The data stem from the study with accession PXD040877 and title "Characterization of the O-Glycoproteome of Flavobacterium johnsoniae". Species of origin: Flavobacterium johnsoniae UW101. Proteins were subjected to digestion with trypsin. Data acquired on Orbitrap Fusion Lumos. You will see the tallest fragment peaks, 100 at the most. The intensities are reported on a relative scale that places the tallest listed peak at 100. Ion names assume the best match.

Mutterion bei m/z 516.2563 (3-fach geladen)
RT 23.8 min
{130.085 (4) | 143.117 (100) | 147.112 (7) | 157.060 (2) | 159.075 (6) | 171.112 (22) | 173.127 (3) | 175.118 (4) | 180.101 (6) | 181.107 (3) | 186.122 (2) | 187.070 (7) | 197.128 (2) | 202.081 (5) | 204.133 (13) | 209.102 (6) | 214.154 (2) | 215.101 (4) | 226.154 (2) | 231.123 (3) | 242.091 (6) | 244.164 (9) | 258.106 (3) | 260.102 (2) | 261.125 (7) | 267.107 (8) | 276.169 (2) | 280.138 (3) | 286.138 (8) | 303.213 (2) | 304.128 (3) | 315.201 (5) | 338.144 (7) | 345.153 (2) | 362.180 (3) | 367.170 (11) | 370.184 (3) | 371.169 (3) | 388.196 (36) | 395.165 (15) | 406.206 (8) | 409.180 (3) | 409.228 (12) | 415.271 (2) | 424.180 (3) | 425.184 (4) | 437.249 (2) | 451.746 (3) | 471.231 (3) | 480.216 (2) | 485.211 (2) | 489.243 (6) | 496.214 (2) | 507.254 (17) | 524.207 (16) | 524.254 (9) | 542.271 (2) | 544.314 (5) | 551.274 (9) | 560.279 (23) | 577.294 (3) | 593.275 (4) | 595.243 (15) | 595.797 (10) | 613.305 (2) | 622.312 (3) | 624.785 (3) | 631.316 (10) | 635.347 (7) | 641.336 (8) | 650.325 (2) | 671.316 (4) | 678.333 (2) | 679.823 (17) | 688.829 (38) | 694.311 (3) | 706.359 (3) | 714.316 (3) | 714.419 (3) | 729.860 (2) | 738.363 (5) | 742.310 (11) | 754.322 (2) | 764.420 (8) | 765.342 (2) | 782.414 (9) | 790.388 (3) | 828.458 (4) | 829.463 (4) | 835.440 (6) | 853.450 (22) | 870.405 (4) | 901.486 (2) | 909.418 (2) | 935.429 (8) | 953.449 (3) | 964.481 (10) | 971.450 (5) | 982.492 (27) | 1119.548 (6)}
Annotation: {"147.112": "y1", "204.133": "y2", "406.206": "y3", "507.254": "y4", "635.347": "y5", "782.414": "y6", "853.450": "y7", "982.492": "y8", "1119.548": "y9", "560.279": "y9(2+)", "595.797": "y10(2+)", "631.316": "y11(2+)", "688.829": "y12(2+)", "738.363": "y13(2+)", "171.112": "b2", "286.138": "b3", "694.311": "b7", "765.342": "b8", "130.085": "y1-NH3", "186.122": "y2-H2O", "388.196": "y3-H2O", "489.243": "y4-H2O", "835.440": "y7-H2O", "964.481": "y8-H2O", "551.274": "y9-H2O(2+)", "622.312": "y11-H2O(2+)", "679.823": "y12-H2O(2+)", "143.117": "a2", "159.075": "int(DA-CO)", "181.107": "int(AH-CO)", "187.070": "int(DA)", "209.102": "int(AH)", "215.101": "int(VD)", "258.106": "int(DAA)", "260.102": "int(W[Oxidation]G)", "267.107": "int(HE)", "276.169": "int(FK)", "280.138": "int(AAH)", "304.128": "int(TW[Oxidation])", "338.144": "int(AHE)", "395.165": "int(DAAH)", "409.180": "int(AAHE)", "485.211": "int(HEAF)"}
Proposed sequence: AVDAAHEAFKTW[Oxidation]GK
Conf.: 0.90
Monoisotopic mass: 1545.7576 Da | Matched intensity: 66% | Backbone bonds with an ion: 13 of 13 | Protein: Aldehyde dehydrogenase (Fjoh_2967, A5FFM7) | Position in protein: 56-69 | Neutral mass: 1545.747 Da | Order taken from the database: none